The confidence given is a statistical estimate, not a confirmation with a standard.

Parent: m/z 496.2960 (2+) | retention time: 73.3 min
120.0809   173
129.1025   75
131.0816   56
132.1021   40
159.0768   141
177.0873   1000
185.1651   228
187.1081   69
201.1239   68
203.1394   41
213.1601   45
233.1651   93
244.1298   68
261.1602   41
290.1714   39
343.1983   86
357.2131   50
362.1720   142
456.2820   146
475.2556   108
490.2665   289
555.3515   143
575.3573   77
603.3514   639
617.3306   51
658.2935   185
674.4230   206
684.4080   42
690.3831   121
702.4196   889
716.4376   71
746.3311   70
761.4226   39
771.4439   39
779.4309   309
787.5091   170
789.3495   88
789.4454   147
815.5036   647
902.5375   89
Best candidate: LVKDVFISA
How sure: 99%
Also possible: none in contention
Modified residues: none | Elemental formula: C47H78N10O13 | Cleavages seen: 6 of 8 | Protein: Proteasome subunit beta type-1 (PSMB1, P20618) | Position in protein: 202-210 | Measured neutral mass: 990.577 Da | Residues whose order the peaks leave open: L1-V2, K3-D4
Interpreted peaks: 120.0809 [Imm-F]; 159.0768 [y2-H2O]; 177.0873 [y2]; 185.1651 [a2]; 201.1239 [internal IS]; 213.1601 [b2]; 233.1651 [internal FI-CO]; 244.1298 [internal KD]; 261.1602 [internal FI]; 290.1714 [y3]; 343.1983 [b6-NH3++]; 362.1720 [internal DVF]; 456.2820 [b4]; 475.2556 [internal DVFI]; 490.2665 [internal KDVF]; 555.3515 [b5]; 674.4230 [a6]; 684.4080 [b6-H2O]; 702.4196 [b6]; 761.4226 [y7-H2O]; 779.4309 [y7]; 787.5091 [a7]; 815.5036 [b7]; 902.5375 [b8]

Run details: Sample from Homo sapiens. Recorded for this sample: material: primary tumor tissue (colon); clinical group: colorectal adenocarcinoma; extract: HLA class I peptides (W6/32 immunoprecipitation). Note that the peptides were measured with no protease digestion. Spectra from Orbitrap Ascend.